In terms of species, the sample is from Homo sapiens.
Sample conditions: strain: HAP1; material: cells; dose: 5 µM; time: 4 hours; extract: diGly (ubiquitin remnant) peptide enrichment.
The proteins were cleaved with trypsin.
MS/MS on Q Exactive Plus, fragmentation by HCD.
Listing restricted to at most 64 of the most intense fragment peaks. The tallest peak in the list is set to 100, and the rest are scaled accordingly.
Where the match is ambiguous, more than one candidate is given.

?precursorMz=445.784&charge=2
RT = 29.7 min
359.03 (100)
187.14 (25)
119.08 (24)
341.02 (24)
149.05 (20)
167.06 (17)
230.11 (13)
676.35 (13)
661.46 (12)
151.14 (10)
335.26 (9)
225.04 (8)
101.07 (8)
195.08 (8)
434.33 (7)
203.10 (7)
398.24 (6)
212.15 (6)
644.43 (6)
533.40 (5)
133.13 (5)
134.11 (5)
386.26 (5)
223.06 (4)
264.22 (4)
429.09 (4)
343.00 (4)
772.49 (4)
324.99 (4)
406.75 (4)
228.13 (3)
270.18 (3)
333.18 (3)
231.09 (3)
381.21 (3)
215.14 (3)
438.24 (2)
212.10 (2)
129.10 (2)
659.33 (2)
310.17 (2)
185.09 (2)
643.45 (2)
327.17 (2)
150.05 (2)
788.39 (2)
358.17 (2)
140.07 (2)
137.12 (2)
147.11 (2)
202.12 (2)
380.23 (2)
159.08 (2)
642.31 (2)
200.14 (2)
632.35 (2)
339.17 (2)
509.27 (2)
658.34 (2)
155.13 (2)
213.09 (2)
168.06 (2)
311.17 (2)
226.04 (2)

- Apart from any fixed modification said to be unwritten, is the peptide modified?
  Yes. The peptide carries the following: a SILAC label on K8.

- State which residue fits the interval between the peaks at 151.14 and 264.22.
  The separation is 113.08, consistent with leucine or isoleucine (L/I) at residue mass 113.08.

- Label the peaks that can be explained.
  151.14 is y1+; 264.22 is y2+; 335.26 is y3+; 434.33 is y4+; 533.40 is y5+; 661.46 is y6+; 230.11 is b2+; 358.17 is b3+; 133.13 is y1-H2O+; 134.11 is y1-NH3+; 644.43 is y6-NH3+; 772.49 is y7-NH3+; 212.10 is b2-H2O+; 213.09 is b2-NH3+; 202.12 is a2+; 101.07 is Imm-Q

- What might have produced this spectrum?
  TQQVVAIK(+4)
Est. probability: 99%
Competing matches: n/a